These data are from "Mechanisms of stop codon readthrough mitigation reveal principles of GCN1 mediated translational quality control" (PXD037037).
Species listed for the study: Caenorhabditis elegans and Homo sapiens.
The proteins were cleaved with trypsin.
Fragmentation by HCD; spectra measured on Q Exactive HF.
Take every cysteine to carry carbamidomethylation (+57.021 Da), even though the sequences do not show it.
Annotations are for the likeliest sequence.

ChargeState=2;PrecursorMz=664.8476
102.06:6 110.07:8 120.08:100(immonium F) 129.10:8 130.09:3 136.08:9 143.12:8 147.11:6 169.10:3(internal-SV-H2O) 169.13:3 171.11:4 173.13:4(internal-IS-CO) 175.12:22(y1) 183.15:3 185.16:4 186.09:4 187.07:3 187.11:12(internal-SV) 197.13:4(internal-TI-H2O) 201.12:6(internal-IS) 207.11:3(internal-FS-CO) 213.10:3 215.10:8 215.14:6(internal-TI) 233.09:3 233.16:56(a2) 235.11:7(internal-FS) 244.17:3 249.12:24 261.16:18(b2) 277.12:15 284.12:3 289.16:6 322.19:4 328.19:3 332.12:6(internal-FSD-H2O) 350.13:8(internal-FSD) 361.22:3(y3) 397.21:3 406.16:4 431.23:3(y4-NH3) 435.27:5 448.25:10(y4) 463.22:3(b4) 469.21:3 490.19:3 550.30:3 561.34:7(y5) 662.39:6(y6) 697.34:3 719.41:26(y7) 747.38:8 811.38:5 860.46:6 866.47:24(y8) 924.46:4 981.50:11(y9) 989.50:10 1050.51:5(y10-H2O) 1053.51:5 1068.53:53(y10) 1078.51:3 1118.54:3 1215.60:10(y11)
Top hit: IFSDFGTISSVR
Estimated confidence: very high, 99%
Alternatives: nothing close
PTMs: none; Error: +2.6 ppm; Cleavages seen: 10 of 11; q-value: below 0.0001; Source protein: RRM domain-containing protein (rbm-34, Q95QL3); Position in protein: 162-173
Probable second peptide in the scan: FEELNM[Oxidation]DLFR, 2+, precursor 665.31. Ions: b2 277.12, y2 322.19, b3 406.16, y3 435.27, y4 550.30, y5 697.34, y6 811.38, y7 924.46, y8 1053.51